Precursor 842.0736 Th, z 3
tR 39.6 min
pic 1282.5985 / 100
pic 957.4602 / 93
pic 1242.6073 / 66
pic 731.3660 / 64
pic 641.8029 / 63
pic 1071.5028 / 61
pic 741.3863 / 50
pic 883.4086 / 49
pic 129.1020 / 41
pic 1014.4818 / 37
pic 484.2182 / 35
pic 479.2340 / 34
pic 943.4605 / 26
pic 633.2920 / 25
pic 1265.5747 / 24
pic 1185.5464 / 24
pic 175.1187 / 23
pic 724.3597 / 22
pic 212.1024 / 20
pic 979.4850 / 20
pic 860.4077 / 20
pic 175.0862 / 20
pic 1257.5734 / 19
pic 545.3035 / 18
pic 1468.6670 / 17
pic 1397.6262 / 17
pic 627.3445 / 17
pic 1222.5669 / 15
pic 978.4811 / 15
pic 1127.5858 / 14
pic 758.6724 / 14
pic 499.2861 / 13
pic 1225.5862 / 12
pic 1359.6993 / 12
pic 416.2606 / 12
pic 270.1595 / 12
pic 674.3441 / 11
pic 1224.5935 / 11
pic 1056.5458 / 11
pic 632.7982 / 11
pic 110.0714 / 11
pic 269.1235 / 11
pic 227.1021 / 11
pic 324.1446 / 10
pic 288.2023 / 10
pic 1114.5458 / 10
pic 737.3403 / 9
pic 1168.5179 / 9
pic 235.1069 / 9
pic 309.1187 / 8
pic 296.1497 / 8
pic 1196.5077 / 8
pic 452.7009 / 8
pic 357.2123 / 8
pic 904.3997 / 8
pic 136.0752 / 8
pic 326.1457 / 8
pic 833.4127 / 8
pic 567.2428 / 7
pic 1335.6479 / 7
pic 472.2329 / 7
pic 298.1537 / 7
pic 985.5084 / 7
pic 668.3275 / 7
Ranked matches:
1. KIDAAQNW[+15.9949]LADPNGGPEGEEQIR, 90%
Molecular formula: C107H166N32O39; Cleavages seen: 19 of 22; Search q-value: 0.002; Source protein: Vinculin (VCL, P18206); Species: Homo sapiens; Measured neutral mass: 2523.199 Da
Fragment annotation: 175.1187: y1; 288.2023: y2; 416.2606: y3; 545.3035: y4; 674.3441: y5; 731.3660: y6; 860.4077: y7; 957.4602: y8; 479.2340: y8 2+; 1014.4818: y9; 1071.5028: y10; 1185.5464: y11; 1282.5985: y12; 641.8029: y12 2+; 1397.6262: y13; 1468.6670: y14; 357.2123: b3; 499.2861: b5; 627.3445: b6; 741.3863: b7; 943.4605: b8; 472.2329: b8 2+; 1056.5458: b9; 1127.5858: b10; 1242.6073: b11; 1168.5179: y11-NH3; 1265.5747: y12-NH3; 632.7982: y12-H2O 2+; 633.2920: y12-NH3 2+; 883.4086: y16-H2O 2+; 724.3597: b7-NH3; 1224.5935: b11-H2O; 1225.5862: b11-NH3; 212.1024: int(PN); 227.1021: int(PE); 269.1235: int(PNG); 326.1457: int(PNGG)

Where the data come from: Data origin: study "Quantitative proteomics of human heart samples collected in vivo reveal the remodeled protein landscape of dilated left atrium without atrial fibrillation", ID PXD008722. Material from Homo sapiens was analysed. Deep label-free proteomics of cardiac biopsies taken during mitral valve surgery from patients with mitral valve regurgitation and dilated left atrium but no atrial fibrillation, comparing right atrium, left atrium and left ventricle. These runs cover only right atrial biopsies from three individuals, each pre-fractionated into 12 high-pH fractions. Experimental condition: material: right atrium biopsy; clinical group: mitral valve regurgitation; fraction: 11. The proteins had been digested by trypsin. For these measurements the instrument was Q Exactive and fragmentation was done by HCD.